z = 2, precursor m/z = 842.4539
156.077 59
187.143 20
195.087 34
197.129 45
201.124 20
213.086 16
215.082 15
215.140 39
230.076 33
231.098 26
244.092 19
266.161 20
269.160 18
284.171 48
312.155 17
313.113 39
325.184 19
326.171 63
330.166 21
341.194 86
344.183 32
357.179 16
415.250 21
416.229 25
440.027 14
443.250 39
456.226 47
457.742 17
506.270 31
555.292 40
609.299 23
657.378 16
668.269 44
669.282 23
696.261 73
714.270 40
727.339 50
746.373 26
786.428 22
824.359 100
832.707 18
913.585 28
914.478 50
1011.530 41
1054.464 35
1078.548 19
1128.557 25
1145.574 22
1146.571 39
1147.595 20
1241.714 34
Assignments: 156.08 y1 | 187.14 a2 | 197.13 b2-H2O | 215.14 b2 | 269.16 y2 | 312.16 internal TEV-H2O | 326.17 b3-H2O | 330.17 internal TEV | 344.18 b3 | 357.18 internal INE | 416.23 y3 | 443.25 b4 | 657.38 y5 | 786.43 y6 | 1128.56 y9
Sequence: ITEVINEVEQIFLH
Assignment confidence: 0.99
Elemental formula: C77H122N18O24
Calculated mass: 1682.8879 Da
Mass error: +3.2 ppm
Cleavages seen: 9 of 13
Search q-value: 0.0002
Cleavage: one end was not made by the enzyme
Residues the ladder does not order: I1-T2, N6-V8, Q10-I11

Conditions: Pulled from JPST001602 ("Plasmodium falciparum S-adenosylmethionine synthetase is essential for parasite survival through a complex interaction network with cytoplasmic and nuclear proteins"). Sample details: organism: Plasmodium falciparum; strain: NF54; extract: streptavidin pull-down of biotinylated proteins; method: nanoLC-MS/MS Orbitrap Exploris 480 DDA positive mode. Proteolytic enzyme: trypsin. Peptides were fragmented with HCD.